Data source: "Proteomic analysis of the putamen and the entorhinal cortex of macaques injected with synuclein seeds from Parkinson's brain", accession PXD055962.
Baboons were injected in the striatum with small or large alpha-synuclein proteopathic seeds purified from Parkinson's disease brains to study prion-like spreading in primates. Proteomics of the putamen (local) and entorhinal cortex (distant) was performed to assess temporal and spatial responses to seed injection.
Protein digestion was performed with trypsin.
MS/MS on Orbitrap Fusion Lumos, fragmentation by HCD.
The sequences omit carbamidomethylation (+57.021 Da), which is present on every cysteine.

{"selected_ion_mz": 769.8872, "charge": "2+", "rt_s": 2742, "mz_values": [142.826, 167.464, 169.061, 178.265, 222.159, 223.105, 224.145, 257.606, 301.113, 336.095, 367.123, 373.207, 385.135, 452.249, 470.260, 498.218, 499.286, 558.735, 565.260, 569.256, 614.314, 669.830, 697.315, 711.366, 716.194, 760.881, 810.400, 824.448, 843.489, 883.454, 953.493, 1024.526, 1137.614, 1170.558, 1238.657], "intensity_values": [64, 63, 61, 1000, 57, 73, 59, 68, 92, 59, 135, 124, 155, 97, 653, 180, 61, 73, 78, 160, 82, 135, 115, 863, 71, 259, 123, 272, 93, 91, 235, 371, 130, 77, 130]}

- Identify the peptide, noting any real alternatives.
  QGDTLAELPGSPPEK
Certainty: confident, 99%

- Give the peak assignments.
  - b2-NH3, 169.061
- b3, 301.113
- y3, 373.207
- b4-NH3, 385.135
- y4-H2O, 452.249
- y4, 470.260
- b5-NH3, 498.218
- int PGSPPE, 565.260
- b6-NH3, 569.256
- y6, 614.314
- b7-H2O, 697.315
- y7, 711.366
- p-H2O++, 760.881
- b8-H2O, 810.400
- y8, 824.448
- y9, 953.493
- y10, 1024.526
- y11, 1137.614
- y12, 1238.657